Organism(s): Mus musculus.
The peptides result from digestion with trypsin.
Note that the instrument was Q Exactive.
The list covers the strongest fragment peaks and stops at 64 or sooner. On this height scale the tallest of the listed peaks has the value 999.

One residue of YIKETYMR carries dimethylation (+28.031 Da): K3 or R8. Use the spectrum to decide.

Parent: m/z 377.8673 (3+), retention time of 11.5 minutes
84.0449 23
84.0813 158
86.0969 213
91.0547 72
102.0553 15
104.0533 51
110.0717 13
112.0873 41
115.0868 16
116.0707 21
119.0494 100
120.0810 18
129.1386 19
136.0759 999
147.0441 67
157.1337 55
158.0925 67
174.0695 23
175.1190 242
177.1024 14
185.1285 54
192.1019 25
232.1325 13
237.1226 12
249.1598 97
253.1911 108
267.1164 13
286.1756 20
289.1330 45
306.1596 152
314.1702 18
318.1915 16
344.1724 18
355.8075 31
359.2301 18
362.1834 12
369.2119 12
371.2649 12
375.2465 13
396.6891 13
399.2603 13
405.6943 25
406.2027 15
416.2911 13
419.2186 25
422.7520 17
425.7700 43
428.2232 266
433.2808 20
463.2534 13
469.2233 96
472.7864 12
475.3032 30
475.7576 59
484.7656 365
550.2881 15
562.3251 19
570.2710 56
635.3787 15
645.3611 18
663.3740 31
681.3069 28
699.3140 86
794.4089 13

The assignment to K3 agrees with y1 at 175.1190, y2 at 306.1596 and y3 at 469.2233, while the assignment to R8 does not. The site turns out to be K3: YIK[+28.0313]ETYMR.

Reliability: 90%
Fragment annotation:
imm Y 136.08
y7++ 484.77
y6++ 428.22
y1 175.12
imm L/I 86.10
y2 306.16
a2 249.16
y3 469.22
y5 699.31
y1-NH3 158.09
y7-H2O++ 475.76
y4 570.27
imm M 104.05
y2-NH3 289.13
imm R-NH3 112.09
b5 663.37
y5-H2O 681.31
y6-H2O++ 419.22
imm E-H2O 84.04
int. K[+28.0313]E 286.18
b3 433.28
b4 562.33
b5-H2O 645.36
int. K[+28.0313]ETY 550.29
imm E 102.06
a5 635.38
int. IK[+28.0313]E 399.26